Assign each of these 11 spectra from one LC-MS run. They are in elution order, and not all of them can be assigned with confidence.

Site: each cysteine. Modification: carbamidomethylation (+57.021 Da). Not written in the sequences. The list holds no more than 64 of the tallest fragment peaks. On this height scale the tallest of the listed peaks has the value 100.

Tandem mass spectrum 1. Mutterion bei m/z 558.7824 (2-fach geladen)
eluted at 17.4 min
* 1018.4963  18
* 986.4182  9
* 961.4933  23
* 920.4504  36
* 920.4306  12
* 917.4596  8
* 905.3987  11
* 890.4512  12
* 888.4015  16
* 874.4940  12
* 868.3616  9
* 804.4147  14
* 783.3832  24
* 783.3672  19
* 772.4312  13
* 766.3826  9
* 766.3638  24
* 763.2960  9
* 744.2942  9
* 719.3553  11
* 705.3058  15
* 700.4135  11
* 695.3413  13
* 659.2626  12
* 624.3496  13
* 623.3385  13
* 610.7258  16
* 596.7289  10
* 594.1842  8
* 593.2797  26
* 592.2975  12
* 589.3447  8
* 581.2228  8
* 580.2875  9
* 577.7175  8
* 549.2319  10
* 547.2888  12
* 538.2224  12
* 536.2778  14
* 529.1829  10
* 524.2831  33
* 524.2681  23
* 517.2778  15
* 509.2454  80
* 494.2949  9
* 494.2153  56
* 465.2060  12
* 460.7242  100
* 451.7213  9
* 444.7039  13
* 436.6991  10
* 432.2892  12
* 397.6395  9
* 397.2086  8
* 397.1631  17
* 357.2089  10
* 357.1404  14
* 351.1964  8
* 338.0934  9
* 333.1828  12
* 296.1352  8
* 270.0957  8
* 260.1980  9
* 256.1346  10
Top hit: VPHCVPISAH
Probability correct: 0.99
Annotation:
y5: 524.2831
y7: 783.3832
y8: 920.4504
y8 2+: 460.7242
y9 2+: 509.2454
b4: 494.2153
b5: 593.2797
b8: 890.4512
b9: 961.4933
y3-H2O: 296.1352
y8-H2O 2+: 451.7213
int(HCV): 397.1631

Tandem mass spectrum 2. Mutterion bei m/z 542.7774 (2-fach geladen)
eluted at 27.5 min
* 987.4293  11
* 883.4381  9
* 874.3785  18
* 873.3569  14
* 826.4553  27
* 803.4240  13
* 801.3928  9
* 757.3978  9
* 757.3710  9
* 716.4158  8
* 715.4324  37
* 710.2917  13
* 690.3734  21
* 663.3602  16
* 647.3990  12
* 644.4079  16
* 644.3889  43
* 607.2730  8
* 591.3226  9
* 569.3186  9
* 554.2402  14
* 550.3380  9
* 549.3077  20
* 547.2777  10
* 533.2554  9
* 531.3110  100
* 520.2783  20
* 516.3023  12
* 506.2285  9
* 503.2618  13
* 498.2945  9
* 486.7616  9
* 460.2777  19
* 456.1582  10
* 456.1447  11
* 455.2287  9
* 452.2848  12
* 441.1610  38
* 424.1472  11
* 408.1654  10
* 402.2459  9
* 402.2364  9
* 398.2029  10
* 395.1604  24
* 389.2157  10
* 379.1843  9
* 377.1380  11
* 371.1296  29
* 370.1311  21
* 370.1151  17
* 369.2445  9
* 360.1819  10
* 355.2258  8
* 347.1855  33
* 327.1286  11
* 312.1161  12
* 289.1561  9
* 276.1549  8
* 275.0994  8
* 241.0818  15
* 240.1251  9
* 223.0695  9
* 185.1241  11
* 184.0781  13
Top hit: [Glu->pyro-Glu]-EEEAIALAEK
Probability correct: 0.75
Other candidates: none of these, probability 0.25
Annotation:
y2: 276.1549
y4: 460.2777
y5: 531.3110
y6: 644.3889
y7: 715.4324
b2: 241.0818
b3: 370.1311
b4: 441.1610
b5: 554.2402
y8-H2O: 826.4553
b2-H2O: 223.0695
b6-H2O: 607.2730

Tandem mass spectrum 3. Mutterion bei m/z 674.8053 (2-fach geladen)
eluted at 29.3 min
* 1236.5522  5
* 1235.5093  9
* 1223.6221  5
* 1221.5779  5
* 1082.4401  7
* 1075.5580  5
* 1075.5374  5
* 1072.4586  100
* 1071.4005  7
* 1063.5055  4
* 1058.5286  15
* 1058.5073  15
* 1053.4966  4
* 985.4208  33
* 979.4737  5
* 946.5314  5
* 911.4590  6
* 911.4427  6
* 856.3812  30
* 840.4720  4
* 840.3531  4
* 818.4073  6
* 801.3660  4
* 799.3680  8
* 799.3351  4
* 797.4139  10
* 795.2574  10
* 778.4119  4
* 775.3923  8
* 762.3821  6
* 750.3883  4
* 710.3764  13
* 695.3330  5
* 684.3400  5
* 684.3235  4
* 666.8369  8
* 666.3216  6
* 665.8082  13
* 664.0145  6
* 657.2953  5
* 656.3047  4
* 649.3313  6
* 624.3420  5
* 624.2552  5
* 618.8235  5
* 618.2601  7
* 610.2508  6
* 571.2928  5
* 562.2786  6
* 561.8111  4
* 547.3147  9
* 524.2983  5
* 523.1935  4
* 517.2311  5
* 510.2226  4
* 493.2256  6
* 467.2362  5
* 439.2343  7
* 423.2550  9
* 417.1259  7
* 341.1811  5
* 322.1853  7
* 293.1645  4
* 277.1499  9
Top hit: LYSEGDCTYLK
Probability correct: 0.99
Annotation:
y3: 423.2550
y4: 524.2983
y5: 684.3400
y6: 799.3680
y7: 856.3812
y8: 985.4208
y9: 1072.4586
y10: 1235.5093
y10 2+: 618.2601
b2: 277.1499
b4: 493.2256
y5-H2O: 666.3216
b9-H2O: 1071.4005
precursor-H2O 2+: 665.8082

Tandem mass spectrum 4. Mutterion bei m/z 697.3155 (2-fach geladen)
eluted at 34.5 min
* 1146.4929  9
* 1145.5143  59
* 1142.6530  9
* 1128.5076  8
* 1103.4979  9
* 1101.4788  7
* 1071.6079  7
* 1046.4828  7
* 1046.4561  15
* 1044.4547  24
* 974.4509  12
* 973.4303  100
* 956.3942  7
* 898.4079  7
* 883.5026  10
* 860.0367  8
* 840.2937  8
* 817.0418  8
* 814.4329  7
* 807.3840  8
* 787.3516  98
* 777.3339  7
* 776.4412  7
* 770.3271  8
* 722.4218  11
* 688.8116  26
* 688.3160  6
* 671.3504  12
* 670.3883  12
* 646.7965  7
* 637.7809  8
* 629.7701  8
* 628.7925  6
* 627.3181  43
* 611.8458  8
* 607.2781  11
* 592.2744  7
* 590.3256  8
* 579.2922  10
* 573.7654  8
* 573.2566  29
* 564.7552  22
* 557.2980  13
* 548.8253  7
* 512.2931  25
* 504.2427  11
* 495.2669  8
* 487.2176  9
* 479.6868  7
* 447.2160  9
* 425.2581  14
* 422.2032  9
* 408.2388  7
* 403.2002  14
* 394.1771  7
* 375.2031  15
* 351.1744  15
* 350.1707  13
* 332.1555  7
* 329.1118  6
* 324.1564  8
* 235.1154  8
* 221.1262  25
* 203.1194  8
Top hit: TFTAWCN[Deamidated]SHLR
Probability correct: 0.99
Annotation:
y3: 425.2581
y4: 512.2931
y5: 627.3181
y6: 787.3516
y6 2+: 394.1771
y7: 973.4303
y7 2+: 487.2176
y8: 1044.4547
y9: 1145.5143
y9 2+: 573.2566
y10 2+: 646.7965
b3: 350.1707
b5: 607.2781
y3-NH3: 408.2388
y4-NH3: 495.2669
y6-NH3: 770.3271
y7-NH3: 956.3942
y9-NH3 2+: 564.7552
y10-H2O 2+: 637.7809
b3-H2O: 332.1555
b4-H2O: 403.2002
a2: 221.1262
a5: 579.2922
precursor-H2O 2+: 688.3160
precursor-NH3 2+: 688.8116

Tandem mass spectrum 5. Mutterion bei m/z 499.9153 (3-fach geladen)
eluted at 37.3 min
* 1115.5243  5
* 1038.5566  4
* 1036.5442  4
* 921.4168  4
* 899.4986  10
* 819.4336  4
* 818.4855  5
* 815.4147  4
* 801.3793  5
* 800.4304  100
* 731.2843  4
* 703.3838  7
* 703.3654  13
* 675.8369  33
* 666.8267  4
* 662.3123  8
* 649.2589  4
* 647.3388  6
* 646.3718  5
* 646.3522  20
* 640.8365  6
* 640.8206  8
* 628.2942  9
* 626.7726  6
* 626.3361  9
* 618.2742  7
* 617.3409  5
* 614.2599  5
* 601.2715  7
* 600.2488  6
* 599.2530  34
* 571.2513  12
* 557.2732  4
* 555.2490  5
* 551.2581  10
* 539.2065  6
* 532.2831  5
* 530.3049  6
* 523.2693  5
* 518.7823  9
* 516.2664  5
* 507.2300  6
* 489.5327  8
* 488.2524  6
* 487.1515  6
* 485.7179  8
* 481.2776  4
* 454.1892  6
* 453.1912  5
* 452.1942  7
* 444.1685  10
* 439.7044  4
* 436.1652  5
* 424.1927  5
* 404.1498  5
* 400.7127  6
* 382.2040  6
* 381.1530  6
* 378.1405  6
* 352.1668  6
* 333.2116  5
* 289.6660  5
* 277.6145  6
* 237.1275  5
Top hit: FADQHVPGS[Dehydrated]PFSVK
Probability correct: 0.75
Other candidates: FADQHVPGSPFS[Dehydrated]VK, probability 0.10; none of these, probability 0.15
Annotation under the best match:
y3: 333.2116
y6: 646.3522
y7: 703.3838
y8: 800.4304
y8 2+: 400.7127
y9: 899.4986
y10: 1036.5442
y10 2+: 518.7823
y13 2+: 675.8369
b5: 599.2530
b9: 921.4168
y13-H2O 2+: 666.8267
b12-NH3 2+: 618.2742
int(DQH): 381.1530

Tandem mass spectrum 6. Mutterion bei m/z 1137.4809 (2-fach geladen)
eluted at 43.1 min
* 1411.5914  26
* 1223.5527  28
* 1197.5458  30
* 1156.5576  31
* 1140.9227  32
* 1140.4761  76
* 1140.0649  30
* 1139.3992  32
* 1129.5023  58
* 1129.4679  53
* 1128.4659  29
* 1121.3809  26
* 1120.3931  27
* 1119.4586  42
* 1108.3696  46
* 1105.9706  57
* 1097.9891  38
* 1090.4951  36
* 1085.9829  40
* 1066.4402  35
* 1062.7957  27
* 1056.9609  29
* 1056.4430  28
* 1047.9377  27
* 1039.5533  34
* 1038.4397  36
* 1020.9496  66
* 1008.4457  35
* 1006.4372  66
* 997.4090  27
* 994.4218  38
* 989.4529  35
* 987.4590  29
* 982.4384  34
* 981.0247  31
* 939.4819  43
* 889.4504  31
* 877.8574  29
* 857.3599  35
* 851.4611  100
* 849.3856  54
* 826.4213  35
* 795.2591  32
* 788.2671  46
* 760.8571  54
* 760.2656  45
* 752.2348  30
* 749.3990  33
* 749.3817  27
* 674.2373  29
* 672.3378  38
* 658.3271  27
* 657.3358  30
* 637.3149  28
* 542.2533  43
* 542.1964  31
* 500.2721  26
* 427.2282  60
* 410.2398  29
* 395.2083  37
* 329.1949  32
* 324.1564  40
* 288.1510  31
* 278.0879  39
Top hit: M[Oxidation]ETYCSSGSTDTSPVIDAVTH
Probability correct: 0.70
Other candidates: none of these, probability 0.30
Annotation:
y4: 427.2282
y5: 542.2533
y8: 851.4611
y10: 1039.5533
b6: 788.2671
b10: 1120.3931
a6: 760.2656
precursor-H2O 2+: 1128.4659

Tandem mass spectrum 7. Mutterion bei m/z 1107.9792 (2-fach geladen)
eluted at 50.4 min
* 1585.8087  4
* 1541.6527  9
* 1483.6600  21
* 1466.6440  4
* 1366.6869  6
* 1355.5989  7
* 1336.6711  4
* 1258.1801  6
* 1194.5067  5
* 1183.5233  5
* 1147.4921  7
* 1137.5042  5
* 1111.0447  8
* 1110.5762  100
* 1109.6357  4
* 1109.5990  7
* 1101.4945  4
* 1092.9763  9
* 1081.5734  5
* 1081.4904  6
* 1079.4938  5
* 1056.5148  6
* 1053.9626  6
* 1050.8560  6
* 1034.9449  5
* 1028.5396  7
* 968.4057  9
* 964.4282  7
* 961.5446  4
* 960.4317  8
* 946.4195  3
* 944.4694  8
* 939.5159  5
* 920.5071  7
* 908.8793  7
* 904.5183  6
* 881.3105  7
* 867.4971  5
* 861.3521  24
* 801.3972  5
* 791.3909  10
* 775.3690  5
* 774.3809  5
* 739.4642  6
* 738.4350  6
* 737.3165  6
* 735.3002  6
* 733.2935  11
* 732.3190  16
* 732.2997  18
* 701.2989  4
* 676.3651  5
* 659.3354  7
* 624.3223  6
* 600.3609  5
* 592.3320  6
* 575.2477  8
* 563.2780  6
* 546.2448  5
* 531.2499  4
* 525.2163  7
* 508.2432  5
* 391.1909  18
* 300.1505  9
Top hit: ATLNYLN[Deamidated]GDYEVEPGCGGER
Probability correct: 0.85
Other candidates: none of these, probability 0.15
Annotation:
y7: 732.3190
y8: 861.3521
y9: 960.4317
b5: 563.2780
b6: 676.3651
b7: 791.3909
b13: 1483.6600
b6-NH3: 659.3354
b7-NH3: 774.3809
b9-NH3: 946.4195
b13-NH3: 1466.6440

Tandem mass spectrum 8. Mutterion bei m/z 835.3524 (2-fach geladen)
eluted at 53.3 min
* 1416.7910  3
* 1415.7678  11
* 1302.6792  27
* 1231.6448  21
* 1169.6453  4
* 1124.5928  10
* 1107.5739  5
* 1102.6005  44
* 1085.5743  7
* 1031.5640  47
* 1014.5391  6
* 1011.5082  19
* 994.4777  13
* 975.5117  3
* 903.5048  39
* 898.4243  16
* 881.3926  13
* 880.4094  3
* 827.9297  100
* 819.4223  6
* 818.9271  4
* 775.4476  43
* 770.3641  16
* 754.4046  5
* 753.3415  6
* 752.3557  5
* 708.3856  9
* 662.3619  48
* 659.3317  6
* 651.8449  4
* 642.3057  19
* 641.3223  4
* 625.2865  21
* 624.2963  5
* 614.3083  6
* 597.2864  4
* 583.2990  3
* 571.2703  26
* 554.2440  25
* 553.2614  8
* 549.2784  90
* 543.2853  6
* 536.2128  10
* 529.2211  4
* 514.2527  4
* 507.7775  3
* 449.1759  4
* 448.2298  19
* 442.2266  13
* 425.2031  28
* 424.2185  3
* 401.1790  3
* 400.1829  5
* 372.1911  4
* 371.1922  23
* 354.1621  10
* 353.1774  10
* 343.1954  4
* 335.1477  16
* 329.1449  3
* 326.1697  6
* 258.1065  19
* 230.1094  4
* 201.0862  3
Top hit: unidentified

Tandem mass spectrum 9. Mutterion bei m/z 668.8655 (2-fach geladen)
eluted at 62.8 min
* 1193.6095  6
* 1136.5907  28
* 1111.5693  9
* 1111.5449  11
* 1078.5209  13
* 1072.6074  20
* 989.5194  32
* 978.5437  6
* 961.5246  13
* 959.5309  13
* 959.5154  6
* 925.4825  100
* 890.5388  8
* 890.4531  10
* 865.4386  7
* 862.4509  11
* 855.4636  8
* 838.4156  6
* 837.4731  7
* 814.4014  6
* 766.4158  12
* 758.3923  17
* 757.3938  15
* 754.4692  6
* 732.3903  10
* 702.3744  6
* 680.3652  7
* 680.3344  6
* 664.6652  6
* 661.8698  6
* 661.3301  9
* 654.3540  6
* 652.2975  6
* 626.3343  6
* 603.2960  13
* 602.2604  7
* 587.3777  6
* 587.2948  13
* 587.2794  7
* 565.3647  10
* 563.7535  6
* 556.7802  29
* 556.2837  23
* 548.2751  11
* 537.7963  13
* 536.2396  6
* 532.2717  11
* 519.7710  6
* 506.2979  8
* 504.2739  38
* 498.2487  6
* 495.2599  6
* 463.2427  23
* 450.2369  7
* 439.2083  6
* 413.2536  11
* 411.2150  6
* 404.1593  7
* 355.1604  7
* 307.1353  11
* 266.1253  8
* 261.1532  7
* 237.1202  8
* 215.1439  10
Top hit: YTINLDLPPYK
Probability correct: 0.75
Other candidates: none of these, probability 0.25
Annotation:
y4: 504.2739
y6: 732.3903
y8: 959.5154
y9: 1072.6074
a2: 237.1202

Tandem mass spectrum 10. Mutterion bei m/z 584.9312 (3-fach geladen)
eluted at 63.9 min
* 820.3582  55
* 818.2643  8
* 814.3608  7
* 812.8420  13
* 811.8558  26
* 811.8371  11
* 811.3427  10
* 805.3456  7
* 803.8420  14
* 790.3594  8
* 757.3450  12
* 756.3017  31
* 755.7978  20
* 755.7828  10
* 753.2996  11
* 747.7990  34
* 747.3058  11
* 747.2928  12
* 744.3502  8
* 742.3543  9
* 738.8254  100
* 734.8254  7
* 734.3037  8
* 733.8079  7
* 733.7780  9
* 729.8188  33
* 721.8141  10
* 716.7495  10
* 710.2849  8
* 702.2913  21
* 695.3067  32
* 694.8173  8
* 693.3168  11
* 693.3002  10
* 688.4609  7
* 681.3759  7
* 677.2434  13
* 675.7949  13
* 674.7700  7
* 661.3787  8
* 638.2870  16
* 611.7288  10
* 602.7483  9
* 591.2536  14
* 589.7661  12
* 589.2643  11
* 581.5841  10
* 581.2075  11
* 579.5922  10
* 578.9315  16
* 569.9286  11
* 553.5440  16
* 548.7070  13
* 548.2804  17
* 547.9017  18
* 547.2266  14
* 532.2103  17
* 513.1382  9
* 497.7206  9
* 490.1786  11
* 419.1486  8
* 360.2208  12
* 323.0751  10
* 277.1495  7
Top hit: LYSNAYLNDLAGCIK + a calcium ion in place of two protons (+37.947 Da) (site open)
Probability correct: 0.30
Other candidates: none of these, probability 0.70
Annotation:
y5: 548.2804
y6: 661.3787
y11 2+: 638.2870
y12 2+: 695.3067
y13 2+: 738.8254
y14 2+: 820.3582
b2: 277.1495
y13-H2O 2+: 729.8188
y14-H2O 2+: 811.3427
y14-NH3 2+: 811.8371
precursor-H2O 3+: 578.9315

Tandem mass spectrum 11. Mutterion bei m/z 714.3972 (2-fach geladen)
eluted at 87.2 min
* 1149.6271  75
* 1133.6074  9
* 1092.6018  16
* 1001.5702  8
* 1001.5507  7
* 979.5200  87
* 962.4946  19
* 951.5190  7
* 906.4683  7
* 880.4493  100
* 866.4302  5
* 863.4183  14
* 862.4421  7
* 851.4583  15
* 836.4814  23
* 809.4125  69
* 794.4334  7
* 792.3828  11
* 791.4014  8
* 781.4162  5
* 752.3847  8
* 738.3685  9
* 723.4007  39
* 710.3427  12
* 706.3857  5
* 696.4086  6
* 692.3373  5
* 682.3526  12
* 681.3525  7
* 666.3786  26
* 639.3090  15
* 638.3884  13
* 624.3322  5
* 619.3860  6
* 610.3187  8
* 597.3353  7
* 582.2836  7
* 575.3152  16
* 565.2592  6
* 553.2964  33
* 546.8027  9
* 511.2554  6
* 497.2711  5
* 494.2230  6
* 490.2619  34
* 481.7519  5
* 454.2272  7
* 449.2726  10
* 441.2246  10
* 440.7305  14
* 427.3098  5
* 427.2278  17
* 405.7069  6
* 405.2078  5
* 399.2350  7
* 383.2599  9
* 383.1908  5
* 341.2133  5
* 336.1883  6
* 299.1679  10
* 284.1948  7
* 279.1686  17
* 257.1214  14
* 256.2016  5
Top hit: AVQQPDGLAVLGIF
Probability correct: 0.99
Annotation:
y2: 279.1686
y3: 336.1883
y4: 449.2726
y6: 619.3860
y10: 1001.5702
b3: 299.1679
b4: 427.2278
b6: 639.3090
b8: 809.4125
b9: 880.4493
b10: 979.5200
b11: 1092.6018
b12: 1149.6271
b8-H2O: 791.4014
b8-NH3: 792.3828
b9-H2O: 862.4421
b9-NH3: 863.4183
b10-NH3: 962.4946
a4: 399.2350
a8: 781.4162
a10: 951.5190
int(QQ): 257.1214
int(LAV): 284.1948
int(PDGL): 383.1908
int(PDGLA): 454.2272
int(PDGLAV): 553.2964

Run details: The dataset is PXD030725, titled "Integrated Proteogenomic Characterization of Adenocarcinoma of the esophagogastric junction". The sample was obtained from Homo sapiens. Sample details: material: esophagogastric junction tissue. The proteins had been digested by trypsin. Tandem mass spectra were obtained on autoflex.